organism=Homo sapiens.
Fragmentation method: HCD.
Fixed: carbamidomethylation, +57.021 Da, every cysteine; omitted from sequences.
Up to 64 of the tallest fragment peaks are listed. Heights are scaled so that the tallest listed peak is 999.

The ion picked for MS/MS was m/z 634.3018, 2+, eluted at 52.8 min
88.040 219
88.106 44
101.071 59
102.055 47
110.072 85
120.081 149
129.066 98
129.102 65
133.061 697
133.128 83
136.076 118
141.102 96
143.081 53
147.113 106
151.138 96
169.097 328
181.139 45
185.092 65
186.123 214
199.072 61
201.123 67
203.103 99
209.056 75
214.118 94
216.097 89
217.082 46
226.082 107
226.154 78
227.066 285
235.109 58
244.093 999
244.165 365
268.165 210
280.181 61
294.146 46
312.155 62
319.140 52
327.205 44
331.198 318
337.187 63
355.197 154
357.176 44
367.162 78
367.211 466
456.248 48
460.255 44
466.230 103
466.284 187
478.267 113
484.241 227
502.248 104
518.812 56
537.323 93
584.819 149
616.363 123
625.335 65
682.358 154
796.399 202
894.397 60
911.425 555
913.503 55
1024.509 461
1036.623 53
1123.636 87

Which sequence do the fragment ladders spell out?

Neutral mass 1266.589 Da (precursor m/z 634.3018, 2+).

Stepping through the y ions from the C-terminus, beginning from water plus a proton (19.018):
y1 147.113: +128.095 = K
y2 244.165: +97.052 = P
y3 331.198: +87.033 = S
y4 478.267: +147.069 = F
y5 625.335: +147.068 = F
y6 682.358: +57.023 = G
y7 796.399: +114.041 = N
y8 911.425: +115.026 = D
y9 1024.509: +113.084 = L/I
Delta mass, final y ion to intact peptide (MH+): 243.09 = maybe D + Q, or E + N, or G + W; order not shown

b ladder, read from the N-terminal end, beginning with a proton (1.007):
b2 244.093: +243.086 = maybe D + Q, or E + N, or G + W; order not shown
b3 357.176: +113.083 = L/I

Putting the steps together: [gap 243.086]LDNGFFSPK. This is not a full sequence. L = Leu or Ile.

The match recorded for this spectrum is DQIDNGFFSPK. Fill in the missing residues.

DQ weighs 243.086, for the gap of 243.086.
Whole peptide: calculated 1266.588 Da, measured 1266.589.

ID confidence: 0.99
Assignments: 88.04: a1 | 101.07: immonium Q | 120.08: immonium F | 129.10: y1-H2O | 147.11: y1 | 185.09: int SP | 216.10: a2 | 226.08: b2-H2O | 226.15: y2-H2O | 227.07: b2-NH3 | 235.11: int FS | 244.09: b2 | 244.17: y2 | 319.14: int NGF | 331.20: y3 | 357.18: b3 | 460.26: y4-H2O | 478.27: y4 | 625.34: y5 | 682.36: y6 | 796.40: y7 | 894.40: y8-NH3 | 911.43: y8 | 1024.51: y9